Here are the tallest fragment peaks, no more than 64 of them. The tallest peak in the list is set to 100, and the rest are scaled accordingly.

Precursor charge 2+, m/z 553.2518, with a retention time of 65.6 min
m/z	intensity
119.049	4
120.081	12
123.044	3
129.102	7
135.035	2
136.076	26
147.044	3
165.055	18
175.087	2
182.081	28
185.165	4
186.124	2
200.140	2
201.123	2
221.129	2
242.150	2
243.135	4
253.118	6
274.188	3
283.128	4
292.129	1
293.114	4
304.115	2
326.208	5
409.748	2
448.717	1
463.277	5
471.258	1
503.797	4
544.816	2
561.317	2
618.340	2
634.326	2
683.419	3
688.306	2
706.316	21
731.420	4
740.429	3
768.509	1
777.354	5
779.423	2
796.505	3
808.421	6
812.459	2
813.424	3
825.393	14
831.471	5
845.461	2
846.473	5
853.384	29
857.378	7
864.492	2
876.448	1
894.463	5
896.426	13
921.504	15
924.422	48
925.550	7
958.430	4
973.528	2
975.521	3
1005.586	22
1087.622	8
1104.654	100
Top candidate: FTARDDFAY
Confidence: 0.99
Not ruled out: none close
PTMs: none
Formula: C51H68N12O16
Precursor mass error: +1.3 ppm
Explained intensity: 41%
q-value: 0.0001
Organism: Homo sapiens
Precursor neutral mass: 1104.489 Da
Fragment matches:
119.049	4	?
120.081	12	F immonium
123.044	3	?
129.102	7	?
135.035	2	?
136.076	26	Y immonium
147.044	3	?
165.055	18	?
175.087	2	?
182.081	28	y1
185.165	4	?
186.124	2	?
200.140	2	?
201.123	2	?
221.129	2	a2
242.150	2	?
243.135	4	?
253.118	6	y2
274.188	3	?
283.128	4	?
292.129	1	?
293.114	4	?
304.115	2	?
326.208	5	?
409.748	2	?
448.717	1	?
463.277	5	?
471.258	1	?
503.797	4	?
544.816	2	?
561.317	2	?
618.340	2	?
634.326	2	?
683.419	3	?
688.306	2	b6-H2O
706.316	21	b6
731.420	4	?
740.429	3	?
768.509	1	?
777.354	5	?
779.423	2	?
796.505	3	?
808.421	6	?
812.459	2	?
813.424	3	?
825.393	14	a7
831.471	5	?
845.461	2	?
846.473	5	?
853.384	29	b7
857.378	7	y7
864.492	2	?
876.448	1	?
894.463	5	?
896.426	13	a8
921.504	15	?
924.422	48	b8
925.550	7	?
958.430	4	y8
973.528	2	?
975.521	3	?
1005.586	22	?
1087.622	8	?
1104.654	100	?

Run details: Organism(s): Homo sapiens. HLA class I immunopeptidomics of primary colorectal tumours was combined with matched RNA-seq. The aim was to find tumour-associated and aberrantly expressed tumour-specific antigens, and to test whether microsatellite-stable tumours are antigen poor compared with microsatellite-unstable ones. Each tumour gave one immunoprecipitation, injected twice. Sample conditions: material: primary tumor tissue (colon); clinical group: colorectal adenocarcinoma; extract: HLA class I peptides (W6/32 immunoprecipitation). Digestion enzyme: none used. MS instrument: Orbitrap Ascend.